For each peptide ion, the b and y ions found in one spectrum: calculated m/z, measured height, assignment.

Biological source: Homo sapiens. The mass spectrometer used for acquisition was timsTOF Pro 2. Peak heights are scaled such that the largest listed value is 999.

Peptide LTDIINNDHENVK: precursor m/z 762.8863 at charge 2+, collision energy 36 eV
215.139 281 b2
246.181 510 y2
330.166 749 b3
360.224 552 y3
443.250 999 b4
489.267 489 y4
556.334 624 b5
626.326 541 y5
670.377 479 b6
741.353 510 y6
855.396 395 y7
899.447 270 b8
969.438 895 y8
1036.506 770 b9
1082.522 250 y9
1165.548 104 b10
1195.607 104 y10
1310.634 135 y11

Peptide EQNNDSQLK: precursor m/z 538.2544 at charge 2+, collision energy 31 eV
260.197 457 y2
475.287 563 y4
590.314 244 y5
704.357 553 y6
818.400 999 y7
929.396 308 b8

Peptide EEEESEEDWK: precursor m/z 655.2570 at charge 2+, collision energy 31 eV
259.092 261 b2
333.192 233 y2
388.135 364 b3
448.219 476 y3
517.178 140 b4
577.262 999 y4
706.304 570 y5
793.336 896 y6
922.379 243 y7
1051.422 112 y8
1180.464 93 y9

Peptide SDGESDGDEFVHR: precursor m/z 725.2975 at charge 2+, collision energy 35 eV
260.088 640 b3
312.178 718 y2
389.130 765 b4
411.246 999 y3
476.162 609 b5
558.315 624 y4
591.189 453 b6
687.357 624 y5
763.238 343 b8
802.384 500 y6
859.406 375 y7
892.280 562 b9
974.433 578 y8
1061.465 500 y9

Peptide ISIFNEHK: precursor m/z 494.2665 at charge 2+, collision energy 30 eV
284.172 415 y2
314.207 317 b3
413.214 228 y3
527.257 356 y4
674.326 435 y5
704.361 257 b6
787.410 524 y6
841.420 109 b7
874.442 999 y7

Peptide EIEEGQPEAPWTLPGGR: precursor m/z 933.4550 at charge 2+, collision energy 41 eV
372.177 504 b3
386.215 999 y4
499.299 474 y5
501.219 504 b4
600.346 313 y6
686.299 404 b6
786.426 272 y7
883.478 666 y8
912.395 101 b8
954.516 272 y9
983.432 111 b9
1083.558 101 y10
1180.611 474 y11

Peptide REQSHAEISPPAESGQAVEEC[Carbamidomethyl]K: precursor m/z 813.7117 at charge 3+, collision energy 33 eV
307.143 191 y2
419.694 191 b7(2+)
436.186 83 y3
476.236 400 b8(2+)
501.242 350 b4
519.752 716 b9(2+)
565.229 208 y4
568.278 350 b10(2+)
638.300 83 b5
652.323 191 b12(2+)
701.319 999 y13(2+)
709.338 266 b6
716.844 233 b13(2+)
735.334 325 y6
760.360 441 b14(2+)
838.380 83 b7
920.414 208 y8
951.464 83 b8
1007.446 225 y9
1066.996 208 b20(2+)

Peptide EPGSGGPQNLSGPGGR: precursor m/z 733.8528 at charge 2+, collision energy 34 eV
289.162 306 y3
371.156 473 b4
386.215 593 y4
428.178 393 b5
443.236 999 y5
485.199 353 b6
530.268 813 y6
643.352 220 y7
710.310 160 b8
757.395 446 y8
885.454 73 y9
937.437 153 b10
982.506 326 y10
1039.528 273 y11
1096.549 80 y12

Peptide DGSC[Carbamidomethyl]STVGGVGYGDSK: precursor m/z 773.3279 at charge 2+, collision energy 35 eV
260.088 618 b3
406.193 963 y4
507.150 999 b5
569.257 509 y5
626.278 545 y6
725.346 436 y7
782.368 182 y8
839.389 545 y9
920.378 926 b10
938.458 527 y10
1039.505 636 y11
1126.537 236 y12

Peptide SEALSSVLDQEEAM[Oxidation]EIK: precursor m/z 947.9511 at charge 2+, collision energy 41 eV
260.197 950 y2
288.119 804 b3
389.239 950 y3
401.203 609 b4
488.235 609 b5
536.275 512 y4
607.312 999 y5
674.336 244 b7
736.355 536 y6
787.420 292 b8
865.397 244 y7
902.447 609 b9
1030.505 926 b10
1108.483 682 y9
1221.567 317 y10
1494.699 244 y13

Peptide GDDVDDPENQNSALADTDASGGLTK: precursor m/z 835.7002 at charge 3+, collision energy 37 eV
288.083 414 b3
387.151 621 b4
418.266 901 y4
425.219 999 y9(2+)
475.287 451 y5
502.178 329 b5
518.251 548 y11(2+)
562.320 414 y6
574.793 597 y12(2+)
617.205 670 b6
633.357 280 y7
710.849 695 y15(2+)
748.384 280 y8
774.879 122 y16(2+)
843.300 280 b8
849.431 280 y9
944.948 317 y19(2+)
957.343 268 b9
964.458 305 y10
1002.461 280 y20(2+)
1035.495 390 y11
1148.579 329 y12
1357.514 171 b13

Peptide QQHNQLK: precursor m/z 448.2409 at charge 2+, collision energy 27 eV
260.197 464 y2
388.255 171 y3
394.183 100 b3
502.298 471 y4
508.226 478 b4
639.357 999 y5
749.369 300 b6
767.416 93 y6

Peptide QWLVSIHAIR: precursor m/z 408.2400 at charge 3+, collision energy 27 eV
288.203 825 y2
348.711 999 y6(2+)
359.240 651 y3
398.245 801 y7(2+)
496.299 662 y4
609.383 523 y5
696.415 755 y6
795.484 279 y7